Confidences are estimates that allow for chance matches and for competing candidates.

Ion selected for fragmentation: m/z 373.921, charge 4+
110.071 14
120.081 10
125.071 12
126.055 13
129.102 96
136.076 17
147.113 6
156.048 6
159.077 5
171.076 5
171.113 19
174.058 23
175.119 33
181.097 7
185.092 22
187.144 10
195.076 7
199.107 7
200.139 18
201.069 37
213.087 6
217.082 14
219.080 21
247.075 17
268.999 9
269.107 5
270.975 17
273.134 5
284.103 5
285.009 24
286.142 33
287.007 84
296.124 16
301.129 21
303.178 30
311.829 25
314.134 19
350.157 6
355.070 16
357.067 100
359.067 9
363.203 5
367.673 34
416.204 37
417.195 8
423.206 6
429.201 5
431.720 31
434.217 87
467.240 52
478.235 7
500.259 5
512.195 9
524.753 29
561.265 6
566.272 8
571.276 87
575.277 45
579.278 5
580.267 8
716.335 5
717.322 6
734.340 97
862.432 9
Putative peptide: MDPTDAKYHMQR [99%]
PTMs: none | Molecular formula: C62H97N19O20S2 | Theoretical neutral mass: 1491.6599 Da | Explained intensity: 62% | Bond coverage: 10 of 11 | From protein: Hsp90 co-chaperone Cdc37 (CDC37, Q16543) | Residues: 324-335 | Measured neutral mass: 1491.655 Da
Labelled peaks: 734.340 (y5+); 571.276 (y4+); 434.217 (y3+); 467.240 (y7++); 575.277 (y9++); 416.204 (y10+++); 367.673 (y5++); 286.142 (y4++); 175.119 (y1+); 431.720 (y6++); 303.178 (y2+); 524.753 (y8++); 311.829 (y7+++); 185.092 (internal DP-CO); 301.129 (internal YH); 219.080 (a2+); 171.113 (internal PT-CO); 314.134 (internal DPT); 200.139 (internal AK); 136.076 (Y immonium); 247.075 (b2+); 296.124 (internal DPT-H2O); 110.071 (H immonium); 217.082 (internal TD); 862.432 (y6+); 566.272 (y9-H2O++); 417.195 (y3-NH3+); 199.107 (internal PT); 181.097 (internal PT-H2O); 213.087 (internal DP); 423.206 (y6-NH3++); 273.134 (internal YH-CO); 269.107 (internal HM); 363.203 (internal AKY); 500.259 (internal AKYH)

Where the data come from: Source species: Homo sapiens. Peptides were produced with trypsin as the protease. Fragmentation = HCD.